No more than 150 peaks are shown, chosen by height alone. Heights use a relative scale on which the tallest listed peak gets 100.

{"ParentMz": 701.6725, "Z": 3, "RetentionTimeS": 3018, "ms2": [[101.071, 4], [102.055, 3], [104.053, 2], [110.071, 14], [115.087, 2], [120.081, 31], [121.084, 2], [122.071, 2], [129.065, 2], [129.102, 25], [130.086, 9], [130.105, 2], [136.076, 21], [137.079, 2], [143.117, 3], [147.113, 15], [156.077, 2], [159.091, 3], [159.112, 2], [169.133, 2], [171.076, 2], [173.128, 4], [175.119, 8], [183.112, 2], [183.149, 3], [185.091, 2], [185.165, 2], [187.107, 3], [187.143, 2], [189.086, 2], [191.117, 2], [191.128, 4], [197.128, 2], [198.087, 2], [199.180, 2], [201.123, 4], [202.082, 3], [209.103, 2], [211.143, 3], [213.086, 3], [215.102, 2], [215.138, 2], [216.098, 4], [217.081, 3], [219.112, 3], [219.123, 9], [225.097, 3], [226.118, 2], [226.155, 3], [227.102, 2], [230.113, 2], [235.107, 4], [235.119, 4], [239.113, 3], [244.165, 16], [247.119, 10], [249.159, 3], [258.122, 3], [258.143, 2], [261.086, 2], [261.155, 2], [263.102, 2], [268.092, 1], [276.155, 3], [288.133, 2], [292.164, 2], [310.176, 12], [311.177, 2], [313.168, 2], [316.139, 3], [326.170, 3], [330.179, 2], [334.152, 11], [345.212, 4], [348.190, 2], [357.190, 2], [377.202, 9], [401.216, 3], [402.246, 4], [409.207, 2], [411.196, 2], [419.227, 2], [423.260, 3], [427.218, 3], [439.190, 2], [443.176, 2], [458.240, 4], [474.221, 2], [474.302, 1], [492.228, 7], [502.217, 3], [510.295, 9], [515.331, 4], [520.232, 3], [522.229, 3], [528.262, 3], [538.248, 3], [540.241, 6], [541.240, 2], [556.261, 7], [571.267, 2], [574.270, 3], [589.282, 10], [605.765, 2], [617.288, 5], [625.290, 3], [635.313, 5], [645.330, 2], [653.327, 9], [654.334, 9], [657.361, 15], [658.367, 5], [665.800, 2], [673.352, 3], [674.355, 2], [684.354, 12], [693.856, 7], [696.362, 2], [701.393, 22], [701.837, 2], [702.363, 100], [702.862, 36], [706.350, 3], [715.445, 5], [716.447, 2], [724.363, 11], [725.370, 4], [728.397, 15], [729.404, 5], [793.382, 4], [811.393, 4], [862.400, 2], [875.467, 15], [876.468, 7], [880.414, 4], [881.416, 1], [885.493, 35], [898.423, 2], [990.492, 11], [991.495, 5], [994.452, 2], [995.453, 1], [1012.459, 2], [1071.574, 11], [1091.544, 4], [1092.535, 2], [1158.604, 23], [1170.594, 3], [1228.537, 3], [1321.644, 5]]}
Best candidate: VDSHTLASSNTDFAFSLYK - confident, 99%
Modifications: none; Elemental formula: C94H139N23O32; Explained intensity: 36%; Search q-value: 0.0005; Stretches of unproven order: V1-D2, S3-H4
Assigned peaks: {"110.071": "Imm-H", "120.081": "Imm-F", "121.084": "Imm-F M+1", "129.102": "y(1)-H2O", "130.086": "y(1)-NH3", "130.105": "y(1)-H2O M+1", "136.076": "Imm-Y", "137.079": "Imm-Y M+1", "147.113": "y(1)", "187.107": "a(2)", "215.102": "b(2)", "292.164": "y(2)-H2O", "310.176": "y(2)", "311.177": "y(2) M+1", "330.179": "FSL-H2O internal", "348.190": "FSL internal", "411.196": "a(4)", "419.227": "AFSL internal", "423.260": "y(3)", "439.190": "b(4)", "510.295": "y(4)", "522.229": "b(5)-H2O", "540.241": "b(5)", "541.240": "b(5) M+1", "605.765": "b(12)-H2O 2+", "635.313": "b(6)-H2O", "653.327": "b(6)", "657.361": "y(5)", "658.367": "y(5) M+1", "706.350": "b(7)-H2O", "724.363": "b(7)", "725.370": "b(7) M+1", "728.397": "y(6)", "729.404": "y(6) M+1", "793.382": "b(8)-H2O", "811.393": "b(8)", "875.467": "y(7)", "876.468": "y(7) M+1", "880.414": "b(9)-H2O", "881.416": "b(9)-H2O M+1", "898.423": "b(9)", "990.492": "y(8)", "991.495": "y(8) M+1", "994.452": "b(10)-H2O", "995.453": "b(10)-H2O M+1", "1012.459": "b(10)", "1091.544": "y(9)", "1228.537": "b(12)"}

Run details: Enzyme: trypsin. Mass spectrometer used: Q Exactive HF-X.